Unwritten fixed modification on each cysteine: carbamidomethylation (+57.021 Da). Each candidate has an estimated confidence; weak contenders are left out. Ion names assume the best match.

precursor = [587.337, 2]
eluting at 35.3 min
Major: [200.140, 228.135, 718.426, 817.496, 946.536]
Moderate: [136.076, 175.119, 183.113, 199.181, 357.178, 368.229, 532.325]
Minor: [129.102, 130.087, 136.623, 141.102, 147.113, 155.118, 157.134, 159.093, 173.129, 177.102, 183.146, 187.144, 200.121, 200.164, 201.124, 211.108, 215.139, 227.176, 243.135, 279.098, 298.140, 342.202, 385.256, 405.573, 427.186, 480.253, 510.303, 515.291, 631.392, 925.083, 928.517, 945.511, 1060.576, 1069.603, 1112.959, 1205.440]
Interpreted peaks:
200.140 a2
946.536 y8
718.426 y6
817.496 y7
228.135 b2
357.178 b3
532.325 y4
368.229 y3-NH3
175.119 y1
631.392 y5
385.256 y3
243.135 internal-IE
211.108 b2-NH3
215.139 internal-IE-CO
342.202 internal-IEV
Peptide call: NIEVSVFPIR (confident)
Modified residues: none
Molecular formula: C54H88N14O15
Backbone bonds with an ion: 7 of 9
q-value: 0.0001
Stretches of unproven order: N1-I2, P8-I9

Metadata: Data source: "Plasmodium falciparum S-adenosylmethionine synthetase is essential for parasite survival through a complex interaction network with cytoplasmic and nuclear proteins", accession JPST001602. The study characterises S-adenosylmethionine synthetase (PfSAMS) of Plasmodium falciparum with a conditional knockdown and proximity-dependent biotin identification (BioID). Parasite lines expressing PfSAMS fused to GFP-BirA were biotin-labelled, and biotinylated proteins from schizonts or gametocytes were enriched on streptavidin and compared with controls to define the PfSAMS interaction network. Conditions of this sample: organism: Plasmodium falciparum; strain: NF54; extract: streptavidin pull-down of biotinylated proteins; method: nanoLC-MS/MS Orbitrap Exploris 480 DDA positive mode. Proteins were subjected to digestion with trypsin. Peptide fragmentation: HCD.